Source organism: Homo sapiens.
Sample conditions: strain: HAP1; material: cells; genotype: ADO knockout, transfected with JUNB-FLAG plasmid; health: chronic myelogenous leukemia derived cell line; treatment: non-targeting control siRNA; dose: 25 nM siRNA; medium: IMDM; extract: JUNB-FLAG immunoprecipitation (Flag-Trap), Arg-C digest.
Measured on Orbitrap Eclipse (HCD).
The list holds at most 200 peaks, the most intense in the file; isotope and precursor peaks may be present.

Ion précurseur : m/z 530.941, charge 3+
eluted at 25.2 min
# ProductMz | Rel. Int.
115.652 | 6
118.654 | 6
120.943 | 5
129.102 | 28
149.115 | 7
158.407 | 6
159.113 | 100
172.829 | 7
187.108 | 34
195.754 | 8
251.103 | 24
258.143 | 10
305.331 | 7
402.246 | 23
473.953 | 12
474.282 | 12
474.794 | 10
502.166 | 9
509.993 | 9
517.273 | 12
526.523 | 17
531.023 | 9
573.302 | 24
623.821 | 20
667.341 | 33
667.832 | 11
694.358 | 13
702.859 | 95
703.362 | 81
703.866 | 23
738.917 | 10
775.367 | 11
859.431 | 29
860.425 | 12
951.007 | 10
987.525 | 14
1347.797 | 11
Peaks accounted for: 402.246 y3 +LNR | 517.273 y4 +D | 859.431 y7 +NDL | 987.525 y8 +K | 573.302 y10++ +SA | 623.821 y11++ +T | 667.341 y12++ +S | 702.859 y13++ +A | 187.108 b2 +SV | 258.143 b3 +A | 159.113 a2 | 703.362 y13++ isotope | 703.866 y13++ 2nd isotope
Peptide call: SVASTSAKNDLDLNR, 0.99
Mods: none | Calculated mass: 1589.8009 Da | Intensity explained: 66% | Bond coverage: 8 of 14 | Source protein: Probable JmjC domain-containing histone demethylation protein 2C (JMJD1C, Q15652) | Protein positions: 969-983 | Precursor neutral mass: 1589.801 Da | Order not shown by the fragments: S1-V2, S6-A7, N9-L11, L13-R15